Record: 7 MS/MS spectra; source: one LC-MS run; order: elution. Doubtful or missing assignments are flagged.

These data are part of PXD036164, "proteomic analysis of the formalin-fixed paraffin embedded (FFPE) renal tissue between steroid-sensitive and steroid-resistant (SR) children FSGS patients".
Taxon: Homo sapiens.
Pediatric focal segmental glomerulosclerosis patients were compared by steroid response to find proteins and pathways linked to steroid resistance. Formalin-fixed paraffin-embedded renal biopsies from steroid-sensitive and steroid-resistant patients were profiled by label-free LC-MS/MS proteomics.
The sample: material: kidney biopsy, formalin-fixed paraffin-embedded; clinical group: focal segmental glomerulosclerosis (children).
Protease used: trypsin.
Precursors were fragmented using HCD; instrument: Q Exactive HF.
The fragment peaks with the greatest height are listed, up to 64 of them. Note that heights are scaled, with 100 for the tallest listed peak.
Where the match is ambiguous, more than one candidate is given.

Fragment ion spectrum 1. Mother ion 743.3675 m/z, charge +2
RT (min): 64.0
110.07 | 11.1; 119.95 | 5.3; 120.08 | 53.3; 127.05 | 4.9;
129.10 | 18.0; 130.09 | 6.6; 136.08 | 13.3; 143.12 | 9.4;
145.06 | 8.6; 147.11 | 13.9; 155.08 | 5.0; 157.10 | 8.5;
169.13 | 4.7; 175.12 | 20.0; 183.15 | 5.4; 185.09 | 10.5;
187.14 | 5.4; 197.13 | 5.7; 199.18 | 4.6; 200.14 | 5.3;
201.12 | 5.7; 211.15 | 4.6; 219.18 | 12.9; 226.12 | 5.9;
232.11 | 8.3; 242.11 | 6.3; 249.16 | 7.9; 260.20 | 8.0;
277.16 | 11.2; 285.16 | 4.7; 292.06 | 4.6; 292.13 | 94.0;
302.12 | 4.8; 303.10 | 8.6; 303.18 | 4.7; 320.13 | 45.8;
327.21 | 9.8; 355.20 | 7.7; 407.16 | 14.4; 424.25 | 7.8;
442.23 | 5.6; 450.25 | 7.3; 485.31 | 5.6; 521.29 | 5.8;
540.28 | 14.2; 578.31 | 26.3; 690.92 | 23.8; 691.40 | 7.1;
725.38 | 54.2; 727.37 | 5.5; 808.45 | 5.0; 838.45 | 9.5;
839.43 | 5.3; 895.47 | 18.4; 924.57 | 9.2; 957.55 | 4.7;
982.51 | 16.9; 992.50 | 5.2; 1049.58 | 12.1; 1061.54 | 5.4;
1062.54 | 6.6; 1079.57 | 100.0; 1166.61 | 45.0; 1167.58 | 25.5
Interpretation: [+57.0215]-DFSPSGIFGAFQR
Estimated probability: 60%
Other possibilities: D[+57.0215]FSPSGIFGAFQR 10%
Positional isomers that this scan does not fully resolve.
Interpreted peaks, taking the likeliest candidate:
110.07 | 11.1 (unknown); 119.95 | 5.3 (unknown); 120.08 | 53.3 (Imm-F); 127.05 | 4.9 (unknown);
129.10 | 18.0 (unknown); 130.09 | 6.6 (unknown); 136.08 | 13.3 (unknown); 143.12 | 9.4 (unknown);
145.06 | 8.6 (a1); 147.11 | 13.9 (unknown); 155.08 | 5.0 (unknown); 157.10 | 8.5 (int. SP-CO);
169.13 | 4.7 (unknown); 175.12 | 20.0 (y1); 183.15 | 5.4 (unknown); 185.09 | 10.5 (int. SP);
187.14 | 5.4 (unknown); 197.13 | 5.7 (unknown); 199.18 | 4.6 (unknown); 200.14 | 5.3 (unknown);
201.12 | 5.7 (unknown); 211.15 | 4.6 (unknown); 219.18 | 12.9 (unknown); 226.12 | 5.9 (unknown);
232.11 | 8.3 (unknown); 242.11 | 6.3 (int. PSG); 249.16 | 7.9 (unknown); 260.20 | 8.0 (unknown);
277.16 | 11.2 (unknown); 285.16 | 4.7 (unknown); 292.06 | 4.6 (unknown); 292.13 | 94.0 (a2);
302.12 | 4.8 (b2-H2O); 303.10 | 8.6 (unknown); 303.18 | 4.7 (y2); 320.13 | 45.8 (b2);
327.21 | 9.8 (unknown); 355.20 | 7.7 (int. PSGI); 407.16 | 14.4 (b3); 424.25 | 7.8 (unknown);
442.23 | 5.6 (unknown); 450.25 | 7.3 (y3); 485.31 | 5.6 (unknown); 521.29 | 5.8 (y4);
540.28 | 14.2 (y10^2); 578.31 | 26.3 (y5); 690.92 | 23.8 (unknown); 691.40 | 7.1 (unknown);
725.38 | 54.2 (y6); 727.37 | 5.5 (unknown); 808.45 | 5.0 (unknown); 838.45 | 9.5 (y7);
839.43 | 5.3 (unknown); 895.47 | 18.4 (y8); 924.57 | 9.2 (unknown); 957.55 | 4.7 (unknown);
982.51 | 16.9 (y9); 992.50 | 5.2 (unknown); 1049.58 | 12.1 (unknown); 1061.54 | 5.4 (y10-H2O);
1062.54 | 6.6 (y10-NH3); 1079.57 | 100.0 (y10); 1166.61 | 45.0 (y11); 1167.58 | 25.5 (unknown)

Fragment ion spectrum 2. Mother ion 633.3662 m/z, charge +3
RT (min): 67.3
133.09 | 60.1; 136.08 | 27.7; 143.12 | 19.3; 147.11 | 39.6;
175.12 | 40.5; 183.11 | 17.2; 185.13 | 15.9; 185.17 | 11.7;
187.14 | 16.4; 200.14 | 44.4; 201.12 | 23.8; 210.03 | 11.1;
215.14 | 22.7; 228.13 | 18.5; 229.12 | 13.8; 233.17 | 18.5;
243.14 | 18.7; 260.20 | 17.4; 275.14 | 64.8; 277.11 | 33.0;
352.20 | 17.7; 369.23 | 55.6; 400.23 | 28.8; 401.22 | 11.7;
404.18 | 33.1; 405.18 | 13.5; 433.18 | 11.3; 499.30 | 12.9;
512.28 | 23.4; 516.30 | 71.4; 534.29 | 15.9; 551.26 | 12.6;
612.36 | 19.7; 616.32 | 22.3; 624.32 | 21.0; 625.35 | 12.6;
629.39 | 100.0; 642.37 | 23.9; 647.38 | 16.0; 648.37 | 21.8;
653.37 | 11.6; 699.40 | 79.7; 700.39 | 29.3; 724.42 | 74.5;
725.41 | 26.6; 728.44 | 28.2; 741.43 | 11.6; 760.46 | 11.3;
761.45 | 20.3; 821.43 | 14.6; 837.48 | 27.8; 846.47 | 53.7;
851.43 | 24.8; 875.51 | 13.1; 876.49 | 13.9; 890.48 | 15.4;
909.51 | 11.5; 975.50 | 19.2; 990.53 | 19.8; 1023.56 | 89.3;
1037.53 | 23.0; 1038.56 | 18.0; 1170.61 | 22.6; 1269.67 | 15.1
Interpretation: [+57.0215]-SVRPGVAIADFVIFPPR
Estimated probability: 65%
Interpreted peaks:
133.09 | 60.1 (unknown); 136.08 | 27.7 (unknown); 143.12 | 19.3 (unknown); 147.11 | 39.6 (unknown);
175.12 | 40.5 (y1); 183.11 | 17.2 (unknown); 185.13 | 15.9 (unknown); 185.17 | 11.7 (unknown);
187.14 | 16.4 (unknown); 200.14 | 44.4 (unknown); 201.12 | 23.8 (unknown); 210.03 | 11.1 (unknown);
215.14 | 22.7 (unknown); 228.13 | 18.5 (int. GVA); 229.12 | 13.8 (unknown); 233.17 | 18.5 (unknown);
243.14 | 18.7 (unknown); 260.20 | 17.4 (unknown); 275.14 | 64.8 (unknown); 277.11 | 33.0 (unknown);
352.20 | 17.7 (y3-NH3); 369.23 | 55.6 (y3); 400.23 | 28.8 (b3); 401.22 | 11.7 (unknown);
404.18 | 33.1 (unknown); 405.18 | 13.5 (unknown); 433.18 | 11.3 (unknown); 499.30 | 12.9 (unknown);
512.28 | 23.4 (b10^2); 516.30 | 71.4 (y4); 534.29 | 15.9 (unknown); 551.26 | 12.6 (unknown);
612.36 | 19.7 (y5-NH3); 616.32 | 22.3 (unknown); 624.32 | 21.0 (unknown); 625.35 | 12.6 (unknown);
629.39 | 100.0 (y5); 642.37 | 23.9 (unknown); 647.38 | 16.0 (unknown); 648.37 | 21.8 (unknown);
653.37 | 11.6 (b6); 699.40 | 79.7 (unknown); 700.39 | 29.3 (unknown); 724.42 | 74.5 (b7);
725.41 | 26.6 (unknown); 728.44 | 28.2 (y6); 741.43 | 11.6 (y14-NH3^2); 760.46 | 11.3 (unknown);
761.45 | 20.3 (unknown); 821.43 | 14.6 (unknown); 837.48 | 27.8 (b8); 846.47 | 53.7 (unknown);
851.43 | 24.8 (unknown); 875.51 | 13.1 (y7); 876.49 | 13.9 (unknown); 890.48 | 15.4 (unknown);
909.51 | 11.5 (unknown); 975.50 | 19.2 (unknown); 990.53 | 19.8 (y8); 1023.56 | 89.3 (b10);
1037.53 | 23.0 (unknown); 1038.56 | 18.0 (unknown); 1170.61 | 22.6 (b11); 1269.67 | 15.1 (unknown)

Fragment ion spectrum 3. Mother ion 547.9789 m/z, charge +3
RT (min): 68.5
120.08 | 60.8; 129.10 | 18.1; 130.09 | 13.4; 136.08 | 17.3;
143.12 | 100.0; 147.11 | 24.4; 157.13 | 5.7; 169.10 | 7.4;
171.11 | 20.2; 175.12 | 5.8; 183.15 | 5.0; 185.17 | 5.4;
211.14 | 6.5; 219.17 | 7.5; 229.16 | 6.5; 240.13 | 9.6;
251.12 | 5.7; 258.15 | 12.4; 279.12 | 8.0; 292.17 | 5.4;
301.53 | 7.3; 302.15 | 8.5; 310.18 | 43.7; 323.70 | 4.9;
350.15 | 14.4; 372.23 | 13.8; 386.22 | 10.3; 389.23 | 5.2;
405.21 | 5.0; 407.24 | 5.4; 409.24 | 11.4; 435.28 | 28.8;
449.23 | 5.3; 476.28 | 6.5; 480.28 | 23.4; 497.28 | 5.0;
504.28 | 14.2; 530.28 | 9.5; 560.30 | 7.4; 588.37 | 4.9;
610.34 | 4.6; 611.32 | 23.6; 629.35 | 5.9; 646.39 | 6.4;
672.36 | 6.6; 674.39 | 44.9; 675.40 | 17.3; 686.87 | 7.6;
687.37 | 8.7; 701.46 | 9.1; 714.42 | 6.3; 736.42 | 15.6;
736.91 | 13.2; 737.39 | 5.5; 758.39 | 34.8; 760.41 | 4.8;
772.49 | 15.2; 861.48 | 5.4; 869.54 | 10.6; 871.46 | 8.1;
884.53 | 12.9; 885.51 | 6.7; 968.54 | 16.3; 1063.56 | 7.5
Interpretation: GLVDK[+14.0157]FPLFMAVYK
Estimated probability: 75%
Other possibilities: GLVD[+14.0157]KFPLFMAVYK 10%
Positional isomers that this scan does not fully resolve.
Taxon: Homo sapiens
Interpreted peaks, taking the likeliest candidate:
120.08 | 60.8 (Imm-F); 129.10 | 18.1 (y1-H2O); 130.09 | 13.4 (y1-NH3); 136.08 | 17.3 (Imm-Y);
143.12 | 100.0 (a2); 147.11 | 24.4 (y1); 157.13 | 5.7 (unknown); 169.10 | 7.4 (unknown);
171.11 | 20.2 (b2); 175.12 | 5.8 (unknown); 183.15 | 5.0 (int. PL-CO); 185.17 | 5.4 (unknown);
211.14 | 6.5 (int. PL); 219.17 | 7.5 (unknown); 229.16 | 6.5 (unknown); 240.13 | 9.6 (unknown);
251.12 | 5.7 (int. FM-CO); 258.15 | 12.4 (int. DK[+14.0157]); 279.12 | 8.0 (int. FM); 292.17 | 5.4 (y2-H2O);
301.53 | 7.3 (unknown); 302.15 | 8.5 (int. MAV); 310.18 | 43.7 (y2); 323.70 | 4.9 (unknown);
350.15 | 14.4 (unknown); 372.23 | 13.8 (unknown); 386.22 | 10.3 (b7^2); 389.23 | 5.2 (unknown);
405.21 | 5.0 (unknown); 407.24 | 5.4 (unknown); 409.24 | 11.4 (y3); 435.28 | 28.8 (unknown);
449.23 | 5.3 (unknown); 476.28 | 6.5 (unknown); 480.28 | 23.4 (y4); 497.28 | 5.0 (unknown);
504.28 | 14.2 (int. VDK[+14.0157]F); 530.28 | 9.5 (unknown); 560.30 | 7.4 (unknown); 588.37 | 4.9 (unknown);
610.34 | 4.6 (unknown); 611.32 | 23.6 (y5); 629.35 | 5.9 (y10^2); 646.39 | 6.4 (a6);
672.36 | 6.6 (unknown); 674.39 | 44.9 (b6); 675.40 | 17.3 (unknown); 686.87 | 7.6 (y11^2);
687.37 | 8.7 (y11^2+i); 701.46 | 9.1 (unknown); 714.42 | 6.3 (unknown); 736.42 | 15.6 (y12^2);
736.91 | 13.2 (unknown); 737.39 | 5.5 (unknown); 758.39 | 34.8 (y6); 760.41 | 4.8 (unknown);
772.49 | 15.2 (unknown); 861.48 | 5.4 (unknown); 869.54 | 10.6 (unknown); 871.46 | 8.1 (unknown);
884.53 | 12.9 (b8); 885.51 | 6.7 (unknown); 968.54 | 16.3 (y8); 1063.56 | 7.5 (unknown)

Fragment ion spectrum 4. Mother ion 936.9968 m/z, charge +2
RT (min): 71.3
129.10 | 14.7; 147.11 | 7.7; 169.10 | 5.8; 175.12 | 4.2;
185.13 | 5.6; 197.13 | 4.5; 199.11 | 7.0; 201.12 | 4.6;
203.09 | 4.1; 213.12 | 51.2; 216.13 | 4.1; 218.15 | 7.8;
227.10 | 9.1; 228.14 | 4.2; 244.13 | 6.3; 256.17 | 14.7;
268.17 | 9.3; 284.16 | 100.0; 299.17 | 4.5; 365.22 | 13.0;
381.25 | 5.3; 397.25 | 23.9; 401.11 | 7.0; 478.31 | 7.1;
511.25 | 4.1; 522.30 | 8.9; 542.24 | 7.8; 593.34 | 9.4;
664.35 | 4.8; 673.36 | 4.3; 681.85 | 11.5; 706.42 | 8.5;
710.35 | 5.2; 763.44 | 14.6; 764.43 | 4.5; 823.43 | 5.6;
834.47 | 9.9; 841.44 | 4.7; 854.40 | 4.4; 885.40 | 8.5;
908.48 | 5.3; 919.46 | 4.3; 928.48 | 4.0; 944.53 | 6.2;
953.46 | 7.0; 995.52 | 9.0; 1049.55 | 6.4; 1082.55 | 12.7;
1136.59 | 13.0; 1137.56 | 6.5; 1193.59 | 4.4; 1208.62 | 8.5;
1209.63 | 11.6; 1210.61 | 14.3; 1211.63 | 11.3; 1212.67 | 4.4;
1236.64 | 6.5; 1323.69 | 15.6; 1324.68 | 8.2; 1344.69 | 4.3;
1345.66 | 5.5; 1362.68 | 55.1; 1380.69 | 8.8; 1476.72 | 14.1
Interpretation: [+27.9949]-LAALNPESNTAGLDIFAK
Estimated probability: 85%
Calculated monoisotopic mass: 1871.9629 Da; Precursor error: +8.6 ppm; Taxon: Homo sapiens
Interpreted peaks:
129.10 | 14.7 (y1-H2O); 147.11 | 7.7 (y1); 169.10 | 5.8 (unknown); 175.12 | 4.2 (unknown);
185.13 | 5.6 (a2); 197.13 | 4.5 (unknown); 199.11 | 7.0 (int. PE-CO); 201.12 | 4.6 (y2-NH3);
203.09 | 4.1 (unknown); 213.12 | 51.2 (b2); 216.13 | 4.1 (unknown); 218.15 | 7.8 (y2);
227.10 | 9.1 (int. PE); 228.14 | 4.2 (int. LN); 244.13 | 6.3 (unknown); 256.17 | 14.7 (a3);
268.17 | 9.3 (unknown); 284.16 | 100.0 (b3); 299.17 | 4.5 (int. ALN); 365.22 | 13.0 (y3);
381.25 | 5.3 (unknown); 397.25 | 23.9 (b4); 401.11 | 7.0 (unknown); 478.31 | 7.1 (y4);
511.25 | 4.1 (unknown); 522.30 | 8.9 (unknown); 542.24 | 7.8 (unknown); 593.34 | 9.4 (y5);
664.35 | 4.8 (unknown); 673.36 | 4.3 (unknown); 681.85 | 11.5 (y13^2); 706.42 | 8.5 (y6);
710.35 | 5.2 (unknown); 763.44 | 14.6 (y7); 764.43 | 4.5 (unknown); 823.43 | 5.6 (unknown);
834.47 | 9.9 (y8); 841.44 | 4.7 (unknown); 854.40 | 4.4 (unknown); 885.40 | 8.5 (unknown);
908.48 | 5.3 (unknown); 919.46 | 4.3 (unknown); 928.48 | 4.0 (precursor-NH3^2); 944.53 | 6.2 (unknown);
953.46 | 7.0 (unknown); 995.52 | 9.0 (unknown); 1049.55 | 6.4 (y10); 1082.55 | 12.7 (unknown);
1136.59 | 13.0 (y11); 1137.56 | 6.5 (unknown); 1193.59 | 4.4 (unknown); 1208.62 | 8.5 (unknown);
1209.63 | 11.6 (unknown); 1210.61 | 14.3 (unknown); 1211.63 | 11.3 (unknown); 1212.67 | 4.4 (unknown);
1236.64 | 6.5 (unknown); 1323.69 | 15.6 (unknown); 1324.68 | 8.2 (unknown); 1344.69 | 4.3 (y13-H2O);
1345.66 | 5.5 (y13-NH3); 1362.68 | 55.1 (y13); 1380.69 | 8.8 (unknown); 1476.72 | 14.1 (y14)

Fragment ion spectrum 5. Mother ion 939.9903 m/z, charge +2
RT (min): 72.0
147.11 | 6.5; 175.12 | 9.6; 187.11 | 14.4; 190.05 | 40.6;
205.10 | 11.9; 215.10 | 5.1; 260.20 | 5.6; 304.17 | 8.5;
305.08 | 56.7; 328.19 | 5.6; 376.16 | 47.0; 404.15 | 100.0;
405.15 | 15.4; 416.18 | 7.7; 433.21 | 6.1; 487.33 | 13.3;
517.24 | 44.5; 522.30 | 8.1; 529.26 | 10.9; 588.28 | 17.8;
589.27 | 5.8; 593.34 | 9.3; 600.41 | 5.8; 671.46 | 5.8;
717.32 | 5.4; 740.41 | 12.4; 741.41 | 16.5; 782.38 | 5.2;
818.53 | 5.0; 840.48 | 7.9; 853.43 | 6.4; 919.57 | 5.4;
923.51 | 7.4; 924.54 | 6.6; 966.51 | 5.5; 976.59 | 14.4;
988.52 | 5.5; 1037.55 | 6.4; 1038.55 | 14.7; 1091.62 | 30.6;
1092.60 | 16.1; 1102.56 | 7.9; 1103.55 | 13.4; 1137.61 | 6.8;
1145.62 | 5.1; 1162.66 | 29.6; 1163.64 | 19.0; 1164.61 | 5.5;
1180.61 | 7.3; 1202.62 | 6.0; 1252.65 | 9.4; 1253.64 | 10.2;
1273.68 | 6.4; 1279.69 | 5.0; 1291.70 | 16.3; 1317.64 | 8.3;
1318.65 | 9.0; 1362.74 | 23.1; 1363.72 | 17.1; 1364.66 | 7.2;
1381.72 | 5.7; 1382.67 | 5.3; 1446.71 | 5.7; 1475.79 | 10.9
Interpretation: [+27.9949]-TTANLAVDVIASSFGQTR
Estimated probability: 40%
Interpreted peaks:
147.11 | 6.5 (unknown); 175.12 | 9.6 (y1); 187.11 | 14.4 (unknown); 190.05 | 40.6 (unknown);
205.10 | 11.9 (unknown); 215.10 | 5.1 (unknown); 260.20 | 5.6 (unknown); 304.17 | 8.5 (unknown);
305.08 | 56.7 (unknown); 328.19 | 5.6 (unknown); 376.16 | 47.0 (unknown); 404.15 | 100.0 (unknown);
405.15 | 15.4 (unknown); 416.18 | 7.7 (b4); 433.21 | 6.1 (unknown); 487.33 | 13.3 (unknown);
517.24 | 44.5 (unknown); 522.30 | 8.1 (unknown); 529.26 | 10.9 (b5); 588.28 | 17.8 (unknown);
589.27 | 5.8 (unknown); 593.34 | 9.3 (unknown); 600.41 | 5.8 (unknown); 671.46 | 5.8 (unknown);
717.32 | 5.4 (unknown); 740.41 | 12.4 (unknown); 741.41 | 16.5 (unknown); 782.38 | 5.2 (y7);
818.53 | 5.0 (unknown); 840.48 | 7.9 (unknown); 853.43 | 6.4 (y8); 919.57 | 5.4 (unknown);
923.51 | 7.4 (unknown); 924.54 | 6.6 (unknown); 966.51 | 5.5 (y9); 976.59 | 14.4 (unknown);
988.52 | 5.5 (unknown); 1037.55 | 6.4 (unknown); 1038.55 | 14.7 (unknown); 1091.62 | 30.6 (unknown);
1092.60 | 16.1 (unknown); 1102.56 | 7.9 (unknown); 1103.55 | 13.4 (unknown); 1137.61 | 6.8 (unknown);
1145.62 | 5.1 (unknown); 1162.66 | 29.6 (unknown); 1163.64 | 19.0 (unknown); 1164.61 | 5.5 (unknown);
1180.61 | 7.3 (y11); 1202.62 | 6.0 (unknown); 1252.65 | 9.4 (unknown); 1253.64 | 10.2 (b13-H2O);
1273.68 | 6.4 (unknown); 1279.69 | 5.0 (y12); 1291.70 | 16.3 (unknown); 1317.64 | 8.3 (unknown);
1318.65 | 9.0 (unknown); 1362.74 | 23.1 (unknown); 1363.72 | 17.1 (unknown); 1364.66 | 7.2 (unknown);
1381.72 | 5.7 (unknown); 1382.67 | 5.3 (unknown); 1446.71 | 5.7 (unknown); 1475.79 | 10.9 (unknown)

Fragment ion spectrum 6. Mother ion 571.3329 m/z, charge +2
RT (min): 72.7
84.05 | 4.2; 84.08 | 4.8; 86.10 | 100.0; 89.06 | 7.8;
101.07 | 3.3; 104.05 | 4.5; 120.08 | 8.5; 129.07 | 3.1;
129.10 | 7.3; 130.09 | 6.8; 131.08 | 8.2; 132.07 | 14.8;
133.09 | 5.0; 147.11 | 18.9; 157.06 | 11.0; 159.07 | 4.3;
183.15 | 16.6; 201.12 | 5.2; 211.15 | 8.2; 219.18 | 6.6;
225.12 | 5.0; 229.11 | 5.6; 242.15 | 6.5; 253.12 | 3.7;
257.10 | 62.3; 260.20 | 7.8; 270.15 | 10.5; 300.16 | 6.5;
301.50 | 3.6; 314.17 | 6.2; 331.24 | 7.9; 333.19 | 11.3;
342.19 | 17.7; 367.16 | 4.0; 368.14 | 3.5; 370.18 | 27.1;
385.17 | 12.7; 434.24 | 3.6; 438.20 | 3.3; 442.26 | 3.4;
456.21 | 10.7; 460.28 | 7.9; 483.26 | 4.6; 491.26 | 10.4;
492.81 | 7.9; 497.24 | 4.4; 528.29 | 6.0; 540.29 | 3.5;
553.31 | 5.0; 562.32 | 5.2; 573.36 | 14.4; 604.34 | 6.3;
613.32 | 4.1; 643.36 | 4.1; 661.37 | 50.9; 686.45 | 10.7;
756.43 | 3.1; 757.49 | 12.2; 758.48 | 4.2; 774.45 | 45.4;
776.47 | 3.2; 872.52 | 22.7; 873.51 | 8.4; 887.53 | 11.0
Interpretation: [+27.9949]-QLDALLEALK
Estimated probability: 85%
Calculated monoisotopic mass: 1140.6390 Da; Precursor error: +10.7 ppm; Taxon: Homo sapiens
Interpreted peaks:
84.05 | 4.2 (Imm-E-H2O); 84.08 | 4.8 (Imm-K-NH3); 86.10 | 100.0 (Imm-L/I); 89.06 | 7.8 (unknown);
101.07 | 3.3 (Imm-Q); 104.05 | 4.5 (unknown); 120.08 | 8.5 (unknown); 129.07 | 3.1 (a1);
129.10 | 7.3 (y1-H2O); 130.09 | 6.8 (y1-NH3); 131.08 | 8.2 (unknown); 132.07 | 14.8 (unknown);
133.09 | 5.0 (unknown); 147.11 | 18.9 (y1); 157.06 | 11.0 (b1); 159.07 | 4.3 (unknown);
183.15 | 16.6 (unknown); 201.12 | 5.2 (unknown); 211.15 | 8.2 (unknown); 219.18 | 6.6 (unknown);
225.12 | 5.0 (unknown); 229.11 | 5.6 (unknown); 242.15 | 6.5 (a2); 253.12 | 3.7 (b2-NH3);
257.10 | 62.3 (unknown); 260.20 | 7.8 (y2); 270.15 | 10.5 (b2); 300.16 | 6.5 (int. LDA);
301.50 | 3.6 (unknown); 314.17 | 6.2 (int. LEA); 331.24 | 7.9 (y3); 333.19 | 11.3 (unknown);
342.19 | 17.7 (unknown); 367.16 | 4.0 (b3-H2O); 368.14 | 3.5 (b3-NH3); 370.18 | 27.1 (unknown);
385.17 | 12.7 (b3); 434.24 | 3.6 (unknown); 438.20 | 3.3 (b4-H2O); 442.26 | 3.4 (y4-H2O);
456.21 | 10.7 (b4); 460.28 | 7.9 (y4); 483.26 | 4.6 (unknown); 491.26 | 10.4 (unknown);
492.81 | 7.9 (unknown); 497.24 | 4.4 (unknown); 528.29 | 6.0 (unknown); 540.29 | 3.5 (unknown);
553.31 | 5.0 (unknown); 562.32 | 5.2 (precursor-H2O^2); 573.36 | 14.4 (y5); 604.34 | 6.3 (unknown);
613.32 | 4.1 (unknown); 643.36 | 4.1 (unknown); 661.37 | 50.9 (unknown); 686.45 | 10.7 (y6);
756.43 | 3.1 (unknown); 757.49 | 12.2 (y7); 758.48 | 4.2 (unknown); 774.45 | 45.4 (unknown);
776.47 | 3.2 (unknown); 872.52 | 22.7 (y8); 873.51 | 8.4 (unknown); 887.53 | 11.0 (unknown)

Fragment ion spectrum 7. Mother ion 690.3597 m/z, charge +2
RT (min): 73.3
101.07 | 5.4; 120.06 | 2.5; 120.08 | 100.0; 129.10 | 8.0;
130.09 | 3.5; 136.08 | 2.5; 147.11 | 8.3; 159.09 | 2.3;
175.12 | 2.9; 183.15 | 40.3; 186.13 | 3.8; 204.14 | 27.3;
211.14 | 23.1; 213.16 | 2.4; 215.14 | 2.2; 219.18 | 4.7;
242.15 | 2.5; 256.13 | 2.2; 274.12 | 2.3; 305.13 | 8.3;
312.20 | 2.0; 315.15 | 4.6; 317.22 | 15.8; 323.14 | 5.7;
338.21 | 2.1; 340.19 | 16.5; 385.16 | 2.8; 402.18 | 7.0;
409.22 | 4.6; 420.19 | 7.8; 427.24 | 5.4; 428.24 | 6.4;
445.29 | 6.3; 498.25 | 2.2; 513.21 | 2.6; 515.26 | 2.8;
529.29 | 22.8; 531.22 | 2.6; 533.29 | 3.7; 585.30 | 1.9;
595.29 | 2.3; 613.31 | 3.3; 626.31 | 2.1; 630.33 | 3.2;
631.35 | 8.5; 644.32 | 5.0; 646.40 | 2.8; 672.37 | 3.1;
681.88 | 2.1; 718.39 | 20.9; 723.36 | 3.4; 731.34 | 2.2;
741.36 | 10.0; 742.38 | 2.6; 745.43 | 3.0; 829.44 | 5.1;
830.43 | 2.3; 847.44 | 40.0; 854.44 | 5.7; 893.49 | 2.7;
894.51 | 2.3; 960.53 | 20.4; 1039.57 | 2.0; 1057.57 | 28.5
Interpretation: [+27.9949]-FFPLESWQIGK
Estimated probability: 75%
Interpreted peaks:
101.07 | 5.4 (Imm-Q); 120.06 | 2.5 (unknown); 120.08 | 100.0 (Imm-F); 129.10 | 8.0 (y1-H2O);
130.09 | 3.5 (y1-NH3); 136.08 | 2.5 (unknown); 147.11 | 8.3 (y1); 159.09 | 2.3 (Imm-W);
175.12 | 2.9 (unknown); 183.15 | 40.3 (int. PL-CO); 186.13 | 3.8 (y2-H2O); 204.14 | 27.3 (y2);
211.14 | 23.1 (int. PL); 213.16 | 2.4 (unknown); 215.14 | 2.2 (unknown); 219.18 | 4.7 (unknown);
242.15 | 2.5 (int. QI); 256.13 | 2.2 (unknown); 274.12 | 2.3 (int. SW); 305.13 | 8.3 (b2-H2O);
312.20 | 2.0 (unknown); 315.15 | 4.6 (int. WQ); 317.22 | 15.8 (y3); 323.14 | 5.7 (b2);
338.21 | 2.1 (unknown); 340.19 | 16.5 (int. PLE); 385.16 | 2.8 (unknown); 402.18 | 7.0 (b3-H2O);
409.22 | 4.6 (unknown); 420.19 | 7.8 (b3); 427.24 | 5.4 (unknown); 428.24 | 6.4 (unknown);
445.29 | 6.3 (y4); 498.25 | 2.2 (unknown); 513.21 | 2.6 (unknown); 515.26 | 2.8 (unknown);
529.29 | 22.8 (y9^2); 531.22 | 2.6 (unknown); 533.29 | 3.7 (b4); 585.30 | 1.9 (unknown);
595.29 | 2.3 (unknown); 613.31 | 3.3 (unknown); 626.31 | 2.1 (unknown); 630.33 | 3.2 (unknown);
631.35 | 8.5 (y5); 644.32 | 5.0 (b5-H2O); 646.40 | 2.8 (unknown); 672.37 | 3.1 (unknown);
681.88 | 2.1 (unknown); 718.39 | 20.9 (y6); 723.36 | 3.4 (unknown); 731.34 | 2.2 (b6-H2O);
741.36 | 10.0 (int. PLESWQ); 742.38 | 2.6 (unknown); 745.43 | 3.0 (unknown); 829.44 | 5.1 (unknown);
830.43 | 2.3 (unknown); 847.44 | 40.0 (y7); 854.44 | 5.7 (unknown); 893.49 | 2.7 (unknown);
894.51 | 2.3 (unknown); 960.53 | 20.4 (y8); 1039.57 | 2.0 (y9-H2O); 1057.57 | 28.5 (y9)